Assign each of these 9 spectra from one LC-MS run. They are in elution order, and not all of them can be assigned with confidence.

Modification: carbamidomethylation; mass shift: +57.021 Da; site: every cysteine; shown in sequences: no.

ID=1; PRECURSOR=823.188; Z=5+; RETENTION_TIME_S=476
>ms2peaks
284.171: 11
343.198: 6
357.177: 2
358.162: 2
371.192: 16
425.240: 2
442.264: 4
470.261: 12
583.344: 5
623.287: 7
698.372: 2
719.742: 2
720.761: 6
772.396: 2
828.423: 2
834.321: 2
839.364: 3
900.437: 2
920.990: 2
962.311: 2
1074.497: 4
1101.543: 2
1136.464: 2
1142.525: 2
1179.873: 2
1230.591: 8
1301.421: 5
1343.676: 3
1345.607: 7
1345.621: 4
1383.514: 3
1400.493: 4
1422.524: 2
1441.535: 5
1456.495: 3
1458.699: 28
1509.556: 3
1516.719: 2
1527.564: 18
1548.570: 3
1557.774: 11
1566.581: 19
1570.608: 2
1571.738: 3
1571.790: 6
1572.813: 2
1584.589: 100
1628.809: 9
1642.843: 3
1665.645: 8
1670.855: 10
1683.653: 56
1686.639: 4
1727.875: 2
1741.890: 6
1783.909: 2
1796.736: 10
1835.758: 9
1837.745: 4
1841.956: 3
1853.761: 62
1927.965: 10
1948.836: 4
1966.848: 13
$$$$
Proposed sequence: GAEIVLDGVEYMVLELEDILGIVSSGSCCHTDNHDHK
Reliability: 0.40
Other possibilities: GAEIVLDGTEYM[Oxidation]VLELEDILGIVGVGSCCHTDNHDHK, probability 0.15
More than one sequence is compatible with the scan.
Explained peaks (top candidate):
y2	284.171
a4	343.198
int. LED	358.162
b4	371.192
a5	442.264
b5	470.261
b6	583.344
b7	698.372
y16-H2O	1835.758
y16	1853.761

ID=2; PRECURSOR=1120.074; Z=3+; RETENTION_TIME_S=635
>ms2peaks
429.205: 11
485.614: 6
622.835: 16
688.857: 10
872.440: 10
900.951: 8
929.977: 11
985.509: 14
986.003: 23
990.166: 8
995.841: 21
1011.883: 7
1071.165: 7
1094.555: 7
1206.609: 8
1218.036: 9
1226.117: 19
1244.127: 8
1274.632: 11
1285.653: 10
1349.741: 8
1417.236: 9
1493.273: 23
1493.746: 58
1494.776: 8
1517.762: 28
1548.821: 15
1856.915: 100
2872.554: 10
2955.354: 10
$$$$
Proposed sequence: none found

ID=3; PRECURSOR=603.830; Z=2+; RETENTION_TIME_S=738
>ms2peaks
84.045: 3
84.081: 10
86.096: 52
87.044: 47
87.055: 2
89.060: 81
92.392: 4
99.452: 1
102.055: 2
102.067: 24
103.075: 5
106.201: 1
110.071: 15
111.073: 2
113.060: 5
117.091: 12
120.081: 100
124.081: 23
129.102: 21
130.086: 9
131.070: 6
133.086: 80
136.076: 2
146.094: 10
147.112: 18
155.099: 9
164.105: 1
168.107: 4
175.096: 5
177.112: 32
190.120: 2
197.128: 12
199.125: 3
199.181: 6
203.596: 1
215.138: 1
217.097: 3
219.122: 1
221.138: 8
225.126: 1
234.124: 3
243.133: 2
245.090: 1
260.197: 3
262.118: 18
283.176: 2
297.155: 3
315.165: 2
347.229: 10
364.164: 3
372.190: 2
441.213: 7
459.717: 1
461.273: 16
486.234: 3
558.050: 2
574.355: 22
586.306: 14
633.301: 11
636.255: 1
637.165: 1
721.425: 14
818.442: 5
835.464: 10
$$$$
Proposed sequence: [Gln->pyro-Glu]-QLFNFLNSIK
Reliability: 0.99
Share of listed intensity explained: 42% | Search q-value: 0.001
Explained peaks:
a1	84.045
imm(K-NH3)	84.081
imm(L/I)	86.096
imm(N)	87.055
imm(F)	120.081
y1-H2O	129.102
y1-NH3	130.086
y1	147.112
a2	197.128
b2	225.126
y2	260.197
int. LNS-H2O	297.155
int. LNS	315.165
y3	347.229
b3	372.190
y4	461.273
b4	486.234
y5	574.355
b5	633.301
y6	721.425
y7-NH3	818.442
y7	835.464

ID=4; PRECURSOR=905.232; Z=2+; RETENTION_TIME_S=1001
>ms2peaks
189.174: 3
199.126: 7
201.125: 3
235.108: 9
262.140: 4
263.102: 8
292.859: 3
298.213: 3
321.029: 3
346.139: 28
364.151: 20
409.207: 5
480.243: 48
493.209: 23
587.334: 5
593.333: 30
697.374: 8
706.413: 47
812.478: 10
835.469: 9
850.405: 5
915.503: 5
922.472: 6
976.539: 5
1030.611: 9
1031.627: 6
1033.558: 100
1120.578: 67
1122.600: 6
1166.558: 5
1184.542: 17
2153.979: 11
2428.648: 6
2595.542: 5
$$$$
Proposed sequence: unknown

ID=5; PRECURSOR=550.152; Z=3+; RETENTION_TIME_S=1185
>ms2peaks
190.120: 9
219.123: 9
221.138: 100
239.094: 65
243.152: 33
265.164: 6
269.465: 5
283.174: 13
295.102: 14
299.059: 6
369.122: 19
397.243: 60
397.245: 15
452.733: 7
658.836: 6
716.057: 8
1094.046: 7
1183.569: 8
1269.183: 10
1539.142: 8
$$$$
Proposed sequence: no reliable match

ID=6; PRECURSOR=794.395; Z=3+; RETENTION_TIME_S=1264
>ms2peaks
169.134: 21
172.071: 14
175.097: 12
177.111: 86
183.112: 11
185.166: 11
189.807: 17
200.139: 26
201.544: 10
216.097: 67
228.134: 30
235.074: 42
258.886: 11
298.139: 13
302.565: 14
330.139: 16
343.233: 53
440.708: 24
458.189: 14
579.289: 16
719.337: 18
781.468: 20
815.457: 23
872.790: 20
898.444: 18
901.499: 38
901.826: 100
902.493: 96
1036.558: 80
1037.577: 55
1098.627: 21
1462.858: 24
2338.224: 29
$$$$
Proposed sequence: unassigned

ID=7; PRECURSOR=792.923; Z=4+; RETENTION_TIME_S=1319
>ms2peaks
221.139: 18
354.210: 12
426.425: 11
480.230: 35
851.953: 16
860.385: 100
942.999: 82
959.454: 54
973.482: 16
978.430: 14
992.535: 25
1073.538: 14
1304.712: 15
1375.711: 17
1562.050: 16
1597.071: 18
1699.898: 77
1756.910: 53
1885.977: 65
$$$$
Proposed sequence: M[Oxidation]NQEILDVLIVGAGPGGIATAVECEIAGVKK
Reliability: 0.90
Share of listed intensity explained: 64% | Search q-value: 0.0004
Explained peaks:
b7	860.385
y20++	942.999
b8	959.454
y21++	992.535
y12	1304.712
y13	1375.711
y17	1699.898
y18	1756.910

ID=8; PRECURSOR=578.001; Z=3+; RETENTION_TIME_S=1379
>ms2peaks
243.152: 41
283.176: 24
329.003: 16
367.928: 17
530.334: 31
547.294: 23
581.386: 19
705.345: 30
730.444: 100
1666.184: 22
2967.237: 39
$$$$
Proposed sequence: LFLSDEIALSLAQALK
Reliability: 0.60
Explained peaks:
b2-H2O	243.152
y5	530.334
b6	705.345
y7	730.444

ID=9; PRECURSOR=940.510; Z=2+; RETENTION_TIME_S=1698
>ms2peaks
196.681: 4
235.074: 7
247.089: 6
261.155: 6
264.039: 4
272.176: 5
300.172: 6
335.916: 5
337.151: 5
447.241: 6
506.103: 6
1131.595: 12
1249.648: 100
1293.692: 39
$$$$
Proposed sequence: WLFLAPLAGYTDLPFR
Reliability: 0.60
Explained peaks:
a2	272.176
b2	300.172
b3	447.241
y11	1249.648

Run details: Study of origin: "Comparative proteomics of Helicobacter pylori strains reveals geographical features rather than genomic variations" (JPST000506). Experimental condition: organism: Helicobacter pylori. Digest: trypsin.